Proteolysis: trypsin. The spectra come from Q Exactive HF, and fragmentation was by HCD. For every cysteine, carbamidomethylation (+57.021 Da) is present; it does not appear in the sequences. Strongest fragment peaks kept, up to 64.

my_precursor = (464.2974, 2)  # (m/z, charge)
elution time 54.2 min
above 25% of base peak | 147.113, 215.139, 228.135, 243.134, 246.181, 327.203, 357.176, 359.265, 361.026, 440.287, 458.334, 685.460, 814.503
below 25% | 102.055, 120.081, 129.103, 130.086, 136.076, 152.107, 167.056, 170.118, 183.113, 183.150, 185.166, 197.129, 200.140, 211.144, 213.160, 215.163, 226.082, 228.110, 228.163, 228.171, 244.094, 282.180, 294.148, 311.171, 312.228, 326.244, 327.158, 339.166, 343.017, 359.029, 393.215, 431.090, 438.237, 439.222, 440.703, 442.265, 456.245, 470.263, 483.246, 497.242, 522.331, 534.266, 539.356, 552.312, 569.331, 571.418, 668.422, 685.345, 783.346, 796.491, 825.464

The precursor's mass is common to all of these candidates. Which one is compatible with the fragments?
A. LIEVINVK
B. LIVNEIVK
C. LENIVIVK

Answer: C

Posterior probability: 99%
Peak labels:
102.055 → imm E
129.103 → y1-H2O
130.086 → y1-NH3
147.113 → y1
185.166 → internal IV-CO
200.140 → internal NI-CO
213.160 → internal IV
215.139 → a2
226.082 → internal EN-H2O
228.135 → internal NI
228.171 → y2-H2O
243.134 → b2
244.094 → internal EN
246.181 → y2
312.228 → internal VIV
326.244 → internal IVI
327.203 → internal NIV
339.166 → b3-H2O
357.176 → b3
359.265 → y3
440.287 → internal NIVI
442.265 → a4
456.245 → internal ENIV
458.334 → y4
470.263 → b4
569.331 → b5
571.418 → y5
685.460 → y6
796.491 → y7-H2O
814.503 → y7